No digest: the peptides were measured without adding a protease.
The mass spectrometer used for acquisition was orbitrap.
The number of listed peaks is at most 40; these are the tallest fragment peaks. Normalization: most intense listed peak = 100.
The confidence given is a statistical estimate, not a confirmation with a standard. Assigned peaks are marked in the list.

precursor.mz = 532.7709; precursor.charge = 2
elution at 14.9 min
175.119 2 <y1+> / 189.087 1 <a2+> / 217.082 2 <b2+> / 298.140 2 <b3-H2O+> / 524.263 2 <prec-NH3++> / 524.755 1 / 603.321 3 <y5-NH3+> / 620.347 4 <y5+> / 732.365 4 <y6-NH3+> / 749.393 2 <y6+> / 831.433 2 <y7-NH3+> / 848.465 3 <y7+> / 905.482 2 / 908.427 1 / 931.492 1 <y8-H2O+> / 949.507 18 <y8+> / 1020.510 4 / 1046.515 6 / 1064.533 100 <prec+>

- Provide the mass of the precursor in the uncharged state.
  1063.527 Da. Working: subtract the proton mass 1.00728 from the m/z, then multiply by 2.

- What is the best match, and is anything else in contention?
  DTVESTRTR
Estimated confidence: 99%
Could also be: none close

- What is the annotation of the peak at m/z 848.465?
  The peak at m/z 848.465 is assigned to y7+, which represents the last 7 residues (VESTRTR), charge 1+.

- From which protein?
  Fibronectin type-III domain-containing protein 3A (FNDC3A, Q9Y2H6), residues 1157 to 1165.

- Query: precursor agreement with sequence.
  Referenced to the computed m/z of 532.7702, the error is +1.4 ppm.